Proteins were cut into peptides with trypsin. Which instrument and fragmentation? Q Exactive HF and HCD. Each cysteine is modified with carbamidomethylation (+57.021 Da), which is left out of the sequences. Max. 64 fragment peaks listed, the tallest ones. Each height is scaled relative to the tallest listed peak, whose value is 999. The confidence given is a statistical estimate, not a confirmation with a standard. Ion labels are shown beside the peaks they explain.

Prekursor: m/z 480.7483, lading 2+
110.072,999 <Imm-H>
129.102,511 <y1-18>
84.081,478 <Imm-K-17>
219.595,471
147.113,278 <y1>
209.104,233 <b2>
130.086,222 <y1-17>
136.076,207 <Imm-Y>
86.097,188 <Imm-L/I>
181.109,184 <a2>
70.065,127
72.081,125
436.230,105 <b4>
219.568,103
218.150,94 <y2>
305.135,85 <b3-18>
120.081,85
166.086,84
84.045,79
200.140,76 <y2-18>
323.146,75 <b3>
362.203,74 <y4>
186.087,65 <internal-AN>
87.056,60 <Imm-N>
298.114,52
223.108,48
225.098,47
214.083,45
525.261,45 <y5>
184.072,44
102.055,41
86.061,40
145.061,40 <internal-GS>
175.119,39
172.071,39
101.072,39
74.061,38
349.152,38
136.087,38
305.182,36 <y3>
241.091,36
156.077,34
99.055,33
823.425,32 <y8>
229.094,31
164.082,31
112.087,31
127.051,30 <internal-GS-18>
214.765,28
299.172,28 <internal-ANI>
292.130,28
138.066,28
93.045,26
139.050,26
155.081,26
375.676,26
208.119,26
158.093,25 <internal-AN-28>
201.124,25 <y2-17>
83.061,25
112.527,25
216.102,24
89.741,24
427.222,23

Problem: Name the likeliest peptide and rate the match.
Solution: HANIYGSAK
ID confidence: very strong, 99%
Alternative assignments: n/a

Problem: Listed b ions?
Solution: b2, b3 and b4.